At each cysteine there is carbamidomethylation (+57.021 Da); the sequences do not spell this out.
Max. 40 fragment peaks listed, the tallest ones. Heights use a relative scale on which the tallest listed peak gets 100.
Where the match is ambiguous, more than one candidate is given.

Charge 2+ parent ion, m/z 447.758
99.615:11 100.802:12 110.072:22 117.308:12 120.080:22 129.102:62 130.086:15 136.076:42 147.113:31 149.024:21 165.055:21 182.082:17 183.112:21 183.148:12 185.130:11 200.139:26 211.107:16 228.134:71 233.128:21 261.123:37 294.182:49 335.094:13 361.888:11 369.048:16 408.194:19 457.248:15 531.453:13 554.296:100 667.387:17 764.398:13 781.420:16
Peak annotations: imm(F) = 120.080, y1-H2O = 129.102, y1-NH3 = 130.086, imm(Y) = 136.076, y1 = 147.113, a2 = 200.139, b2-NH3 = 211.107, b2 = 228.134, internal-PY-CO = 233.128, internal-PY = 261.123, y2 = 294.182, internal-PYF = 408.194, y3 = 457.248, y4 = 554.296, y5 = 667.387, y6-NH3 = 764.398, y6 = 781.420
Best hit: INIPYFK - 0.99
Modifications: none
Calculated monoisotopic mass: 893.5011 Da
Share of listed intensity explained: 73%
Bonds covered: 6 of 6
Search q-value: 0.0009
Order not shown by the fragments: none

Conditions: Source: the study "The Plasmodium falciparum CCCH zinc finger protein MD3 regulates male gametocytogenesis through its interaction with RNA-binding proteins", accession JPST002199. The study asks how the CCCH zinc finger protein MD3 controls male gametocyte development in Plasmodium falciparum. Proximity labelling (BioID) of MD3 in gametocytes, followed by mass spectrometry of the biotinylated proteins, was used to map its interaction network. Sample details: organism: Plasmodium falciparum. The proteins had been digested by trypsin. For these spectra the fragmentation method was HCD.